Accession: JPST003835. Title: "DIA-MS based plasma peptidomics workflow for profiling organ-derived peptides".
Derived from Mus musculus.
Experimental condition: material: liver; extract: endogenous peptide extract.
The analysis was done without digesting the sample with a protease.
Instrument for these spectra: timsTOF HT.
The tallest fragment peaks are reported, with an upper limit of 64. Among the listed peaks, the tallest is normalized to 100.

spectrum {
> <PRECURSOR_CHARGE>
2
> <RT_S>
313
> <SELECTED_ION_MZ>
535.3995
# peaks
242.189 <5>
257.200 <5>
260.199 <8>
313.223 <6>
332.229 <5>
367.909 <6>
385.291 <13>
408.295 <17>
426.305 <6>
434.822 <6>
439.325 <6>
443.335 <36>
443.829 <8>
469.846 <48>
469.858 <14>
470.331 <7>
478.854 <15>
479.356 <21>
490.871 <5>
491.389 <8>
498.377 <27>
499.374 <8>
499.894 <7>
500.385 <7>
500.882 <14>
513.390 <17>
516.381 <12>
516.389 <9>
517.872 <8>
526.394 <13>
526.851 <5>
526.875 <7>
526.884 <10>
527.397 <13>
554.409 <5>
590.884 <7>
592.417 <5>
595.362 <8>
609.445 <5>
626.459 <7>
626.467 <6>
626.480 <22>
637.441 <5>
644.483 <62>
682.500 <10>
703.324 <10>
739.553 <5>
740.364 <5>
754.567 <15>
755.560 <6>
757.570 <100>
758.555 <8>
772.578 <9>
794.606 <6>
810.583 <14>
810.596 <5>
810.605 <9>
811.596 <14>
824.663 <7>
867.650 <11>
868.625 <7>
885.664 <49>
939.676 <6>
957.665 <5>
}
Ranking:
1. ALKLKKKKI, 90%
Modifications: none
Elemental formula: C51H100N14O10
Theoretical neutral mass: 1068.7747 Da
Explained intensity: 55%
Bonds covered: 7 of 8
Observed mass: 1068.784 Da
Residues whose order the peaks leave open: A1-L2
Peaks accounted for: y6+ 757.570, y5+ 644.483, y7+ 885.664, b8++ 469.846, y7++ 443.335, y4-H2O+ 498.377, internal KKKK 513.390, b4-H2O+ 408.295, internal KKK 385.291, precursor-H2O++ 526.394, precursor-NH3++ 526.884, b6+ 682.500, y4+ 516.389, y2+ 260.199, b3+ 313.223, y7-NH3++ 434.822, b4+ 426.305, internal KK 257.200, y2-H2O+ 242.189, b5+ 554.409, b7+ 810.596